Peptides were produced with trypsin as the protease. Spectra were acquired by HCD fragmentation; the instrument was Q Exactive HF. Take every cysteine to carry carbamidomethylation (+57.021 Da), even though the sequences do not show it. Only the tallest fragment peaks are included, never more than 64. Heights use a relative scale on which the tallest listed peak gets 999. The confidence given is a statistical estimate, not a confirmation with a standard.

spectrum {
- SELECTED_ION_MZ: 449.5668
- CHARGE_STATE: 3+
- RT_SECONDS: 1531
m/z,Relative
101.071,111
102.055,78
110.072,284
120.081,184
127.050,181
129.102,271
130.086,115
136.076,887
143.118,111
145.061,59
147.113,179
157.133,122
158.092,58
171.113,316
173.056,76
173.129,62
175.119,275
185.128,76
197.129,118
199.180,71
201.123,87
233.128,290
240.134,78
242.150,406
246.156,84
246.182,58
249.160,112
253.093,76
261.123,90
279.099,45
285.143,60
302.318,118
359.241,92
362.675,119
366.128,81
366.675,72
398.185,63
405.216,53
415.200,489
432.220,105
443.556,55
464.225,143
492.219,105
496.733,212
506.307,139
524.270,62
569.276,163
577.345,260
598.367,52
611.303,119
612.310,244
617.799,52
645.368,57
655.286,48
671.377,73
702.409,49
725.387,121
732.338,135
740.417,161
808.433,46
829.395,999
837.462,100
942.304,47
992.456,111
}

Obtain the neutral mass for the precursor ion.
Subtract 1.00728 from the m/z and multiply the result by 3: 1345.679 Da.

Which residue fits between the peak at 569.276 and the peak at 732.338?
The gap is 163.062, which matches tyrosine (Y), residue mass 163.063.

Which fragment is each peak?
{"175.119": "y1", "432.220": "y3", "569.276": "y4", "285.143": "y4++", "732.338": "y5", "366.675": "y5++", "829.395": "y6", "415.200": "y6++", "992.456": "y7", "496.733": "y7++", "171.113": "b2", "242.150": "b3", "158.092": "y1-NH3", "143.118": "a2", "157.133": "AL-CO internal", "185.128": "AL internal", "233.128": "YP-CO internal", "261.123": "YP internal", "398.185": "PYH internal", "405.216": "GALY internal", "655.286": "PYHQE internal", "101.071": "immonium Q", "102.055": "immonium E", "110.072": "immonium H", "136.076": "immonium Y"}

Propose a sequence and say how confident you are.
LGALYPYHQER
Certainty: confident

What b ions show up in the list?
b2 and b3.